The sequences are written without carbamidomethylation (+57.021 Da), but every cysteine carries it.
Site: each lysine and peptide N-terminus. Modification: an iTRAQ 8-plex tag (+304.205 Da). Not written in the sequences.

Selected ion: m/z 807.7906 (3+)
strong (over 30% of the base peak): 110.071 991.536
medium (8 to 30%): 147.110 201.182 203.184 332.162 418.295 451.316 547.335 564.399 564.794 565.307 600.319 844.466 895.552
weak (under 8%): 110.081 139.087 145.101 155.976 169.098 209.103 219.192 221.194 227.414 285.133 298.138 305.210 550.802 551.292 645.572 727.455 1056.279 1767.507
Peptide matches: {"LEPAEFHAVLDPAYIK": "confident, 99%"}
PTMs: only the fixed ones | Monoisotopic mass: 2420.3565 Da | Error: -2.7 ppm | Order taken from the database: P3-E5, V9-D11, P12-A13
Fragment assignments:
110.071: imm(H)
169.098: internal PA
209.103: internal HA
285.133: internal FH
298.138: internal EPA
305.210: tag ion
332.162: internal PAY
418.295: b1
451.316: y1
547.335: b2
564.399: y2
564.794: b7(2+)
600.319: b8(2+)
727.455: y3
844.466: b5
895.552: y5
991.536: b6

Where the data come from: Species: Capra hircus. Sample details: strain: Anhui white goat; material: ovary; itraq mix: prepubertal and pubertal ovaries. Cleaved with trypsin. Instrument: Q Exactive HF.